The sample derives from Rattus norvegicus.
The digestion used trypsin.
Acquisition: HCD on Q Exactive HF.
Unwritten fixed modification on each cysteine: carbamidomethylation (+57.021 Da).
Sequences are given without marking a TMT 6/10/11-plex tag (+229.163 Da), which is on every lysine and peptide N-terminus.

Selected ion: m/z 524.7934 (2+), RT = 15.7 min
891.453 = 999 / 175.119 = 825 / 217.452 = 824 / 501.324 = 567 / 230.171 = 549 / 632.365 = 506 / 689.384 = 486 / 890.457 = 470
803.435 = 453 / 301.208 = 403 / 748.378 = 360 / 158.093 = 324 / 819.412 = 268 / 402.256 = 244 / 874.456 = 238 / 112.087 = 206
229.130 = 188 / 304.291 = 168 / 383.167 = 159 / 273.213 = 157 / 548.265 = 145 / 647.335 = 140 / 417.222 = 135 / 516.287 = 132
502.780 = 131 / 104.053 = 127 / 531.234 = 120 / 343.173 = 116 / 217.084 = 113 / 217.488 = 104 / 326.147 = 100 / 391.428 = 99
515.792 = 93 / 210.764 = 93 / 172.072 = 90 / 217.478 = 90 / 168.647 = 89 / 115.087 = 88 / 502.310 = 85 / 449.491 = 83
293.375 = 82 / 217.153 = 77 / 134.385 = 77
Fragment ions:
- y1+, 175.12
- y4+, 417.22
- y5+, 548.27
- y6+, 647.34
- y7+, 748.38
- b1+, 301.21
- b2+, 402.26
- b3+, 501.32
- b4+, 632.37
- b5+, 689.38
- b6+, 803.44
- y1-NH3+, 158.09
- y2-NH3+, 229.13
- y3-NH3+, 343.17
- y5-NH3+, 531.23
- a1+, 273.21
- parent-H2O++, 515.79
- int. GN, 172.07
- immonium M, 104.05
- immonium R-NH3, 112.09
- cleaved tag, 230.17
Top hit: ATVMGNAR (secure)
Modifications: only the fixed ones
Molecular formula: C40[13C]4H78N13[15N]O13S
Monoisotopic mass: 1047.5698 Da
Intensity explained: 58%
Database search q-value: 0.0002
Species: Rattus norvegicus
Neutral mass: 1047.572 Da
Order not shown by the fragments: none